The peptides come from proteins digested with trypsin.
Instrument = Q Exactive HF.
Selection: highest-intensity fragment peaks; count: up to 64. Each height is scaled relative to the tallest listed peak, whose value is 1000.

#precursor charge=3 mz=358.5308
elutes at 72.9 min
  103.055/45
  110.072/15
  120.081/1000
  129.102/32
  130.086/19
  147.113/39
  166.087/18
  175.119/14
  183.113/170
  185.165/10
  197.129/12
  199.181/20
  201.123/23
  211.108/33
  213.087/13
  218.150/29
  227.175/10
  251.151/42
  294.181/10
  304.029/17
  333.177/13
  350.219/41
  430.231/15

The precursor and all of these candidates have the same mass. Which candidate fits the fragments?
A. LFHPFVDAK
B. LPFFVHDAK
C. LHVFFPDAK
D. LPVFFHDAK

Option C: LHVFFPDAK. Count of matched b and y ions: 3 for A, 3 for B, 6 for C and 3 for D.

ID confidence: near certain, 99%
What each peak is: 110.072 is immonium H | 120.081 is immonium F | 129.102 is y1-H2O | 130.086 is y1-NH3 | 147.113 is y1 | 201.123 is y2-NH3 | 213.087 is internal-PD | 218.150 is y2 | 251.151 is b2 | 333.177 is y3 | 350.219 is b3 | 430.231 is y4